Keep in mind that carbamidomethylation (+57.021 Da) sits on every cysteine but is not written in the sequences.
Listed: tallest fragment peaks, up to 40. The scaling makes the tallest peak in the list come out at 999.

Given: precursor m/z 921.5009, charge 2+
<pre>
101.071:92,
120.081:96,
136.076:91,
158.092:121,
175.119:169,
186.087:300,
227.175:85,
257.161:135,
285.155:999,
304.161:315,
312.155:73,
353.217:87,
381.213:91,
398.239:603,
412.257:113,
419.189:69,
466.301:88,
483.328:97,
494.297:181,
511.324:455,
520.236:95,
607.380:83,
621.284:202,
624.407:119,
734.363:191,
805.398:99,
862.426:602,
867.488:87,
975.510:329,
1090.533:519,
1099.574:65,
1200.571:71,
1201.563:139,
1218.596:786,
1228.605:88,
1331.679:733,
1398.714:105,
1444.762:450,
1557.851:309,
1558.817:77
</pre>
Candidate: NAVLLLQDLGALTTDER
Match confidence: almost certain, 99%
PTMs: none; Calculated mass: 1840.9894 Da; Precursor error: -1.2 ppm; Measured neutral mass: 1840.987 Da
Ions assigned:
<pre>
101.071:92 [immonium Q],
120.081:96 [none],
136.076:91 [none],
158.092:121 [a2],
175.119:169 [y1],
186.087:300 [b2],
227.175:85 [internal LL],
257.161:135 [a3],
285.155:999 [b3],
304.161:315 [y2],
312.155:73 [none],
353.217:87 [none],
381.213:91 [b4-NH3],
398.239:603 [b4],
412.257:113 [none],
419.189:69 [y3],
466.301:88 [none],
483.328:97 [a5],
494.297:181 [b5-NH3],
511.324:455 [b5],
520.236:95 [y4],
607.380:83 [b6-NH3],
621.284:202 [y5],
624.407:119 [b6],
734.363:191 [y6],
805.398:99 [y7],
862.426:602 [y8],
867.488:87 [b8],
975.510:329 [y9],
1090.533:519 [y10],
1099.574:65 [none],
1200.571:71 [none],
1201.563:139 [y11-NH3],
1218.596:786 [y11],
1228.605:88 [none],
1331.679:733 [y12],
1398.714:105 [none],
1444.762:450 [y13],
1557.851:309 [y14],
1558.817:77 [none]
</pre>

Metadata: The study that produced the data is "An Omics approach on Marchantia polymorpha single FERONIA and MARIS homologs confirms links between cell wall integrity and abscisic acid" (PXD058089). This sample is of Marchantia polymorpha origin. Thalli with rhizoids ground, urea/DTT extraction, chloroform-methanol precipitation, trypsin digest; pooled library SCX StageTip fractionation; EASY-nLC 1200 C18 nanoLC, Q Exactive Plus, data-dependent Top15 HCD. Sample details: run type: fraction series; material: thallus with rhizoids; pooled conditions: Tak-1, Tak-2, Mpfer-1, Mpmri-1; extract: strong cation exchange fractionation; fraction: SCX fraction 8. Proteins were proteolysed with trypsin. Spectra from Q Exactive Plus, fragmentation method HCD.